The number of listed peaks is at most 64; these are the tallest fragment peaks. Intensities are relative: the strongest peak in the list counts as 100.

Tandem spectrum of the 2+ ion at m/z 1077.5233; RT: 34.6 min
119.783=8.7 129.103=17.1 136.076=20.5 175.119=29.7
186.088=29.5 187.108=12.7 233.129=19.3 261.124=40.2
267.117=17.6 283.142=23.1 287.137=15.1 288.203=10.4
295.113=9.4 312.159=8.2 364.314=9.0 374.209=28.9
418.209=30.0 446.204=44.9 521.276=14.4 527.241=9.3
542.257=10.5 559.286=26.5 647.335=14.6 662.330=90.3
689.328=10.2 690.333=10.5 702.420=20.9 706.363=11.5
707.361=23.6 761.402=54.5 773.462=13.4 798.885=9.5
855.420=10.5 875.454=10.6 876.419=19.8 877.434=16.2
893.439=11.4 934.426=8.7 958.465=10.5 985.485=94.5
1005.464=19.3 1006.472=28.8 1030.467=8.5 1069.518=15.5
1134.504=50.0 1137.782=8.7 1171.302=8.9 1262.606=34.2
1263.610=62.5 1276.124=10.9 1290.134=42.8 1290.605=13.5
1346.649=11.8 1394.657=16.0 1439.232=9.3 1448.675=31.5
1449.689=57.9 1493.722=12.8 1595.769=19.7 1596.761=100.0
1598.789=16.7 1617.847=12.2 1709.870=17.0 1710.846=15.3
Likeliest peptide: ANPYIFWKEEDVPGGFER
Estimated confidence: 0.99
Modifications: none | Molecular formula: C101H140N24O29 | Monoisotopic mass: 2153.0218 Da | Intensity explained: 43% | Backbone bonds with an ion: 12 of 17 | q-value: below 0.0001 | Protein: Dissimilatory sulfite reductase alpha subunit (SAMN02745219_00872, A0A1M6D9M2) | Position in protein: 443-460 | Measured neutral mass: 2153.032 Da
Peaks accounted for:
| m/z | ion |
|---|---|
| 136.076 | imm(Y) |
| 175.119 | y1 |
| 186.088 | b2 |
| 283.142 | b3 |
| 287.137 | y2-NH3 |
| 312.159 | int(DVP) |
| 374.209 | int(PYI) |
| 418.209 | a4 |
| 446.204 | b4 |
| 521.276 | int(PYIF) |
| 542.257 | b5-NH3 |
| 559.286 | b5 |
| 662.330 | y6 |
| 689.328 | b6-NH3 |
| 706.363 | b6 |
| 707.361 | int(PYIFW) |
| 761.402 | y7 |
| 876.419 | y8 |
| 1005.464 | y9 |
| 1134.504 | y10 |
| 1262.606 | y11 |
| 1448.675 | y12 |
| 1595.769 | y13 |

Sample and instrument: Species sampled: Desulfofundulus sp. TPOSR. Recorded for this sample: strain: TPOSR (DSM 110707); genome: GCF_011393055.1; material: cells; treatment: lactate (20 mM) as electron donor; time: mid-exponential phase. Protease for the digest: trypsin. Instrument: Orbitrap Exploris 480, HCD.